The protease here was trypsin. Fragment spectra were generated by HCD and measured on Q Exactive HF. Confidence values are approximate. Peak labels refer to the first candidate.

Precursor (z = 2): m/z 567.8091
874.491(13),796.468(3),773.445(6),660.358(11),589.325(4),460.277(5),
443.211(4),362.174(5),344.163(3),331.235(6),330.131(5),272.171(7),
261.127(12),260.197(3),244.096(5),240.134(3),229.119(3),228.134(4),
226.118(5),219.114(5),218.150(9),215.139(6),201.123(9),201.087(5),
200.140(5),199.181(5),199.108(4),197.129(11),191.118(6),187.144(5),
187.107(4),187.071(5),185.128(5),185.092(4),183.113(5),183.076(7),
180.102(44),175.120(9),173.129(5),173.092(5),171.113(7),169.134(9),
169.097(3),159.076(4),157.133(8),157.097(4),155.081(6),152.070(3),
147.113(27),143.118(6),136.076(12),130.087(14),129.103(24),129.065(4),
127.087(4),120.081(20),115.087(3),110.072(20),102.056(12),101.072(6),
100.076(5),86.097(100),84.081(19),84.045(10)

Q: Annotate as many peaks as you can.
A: {"y1 +K": 147.113, "y2 +A": 218.150, "y3 +L": 331.235, "y4 +E": 460.277, "y5 +E": 589.325, "y6 +A": 660.358, "y7 +L": 773.445, "y8 +T": 874.491, "b2 +IM[Oxidation]": 261.127, "b3 +T": 362.174, "y1-H2O": 129.103, "y1-NH3": 130.087, "y2-H2O": 200.140, "y2-NH3": 201.123, "b2-CH4SO": 197.129, "b3-H2O": 344.163, "AEE internal": 330.131, "LAEE internal": 443.211, "imm E-H2O": 84.045, "imm K-NH3": 84.081, "imm L/I": 86.097, "imm E": 102.056}

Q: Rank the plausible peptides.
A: {"IM[Oxidation]TLAEELAK": "99%"}

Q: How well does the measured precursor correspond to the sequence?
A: The calculated m/z equals 567.8074; accordingly, the error equals +3.0 ppm.

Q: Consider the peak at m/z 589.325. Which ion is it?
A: m/z 589.325 is labelled y5, which refers to the last 5 residues (EELAK), charge 1+.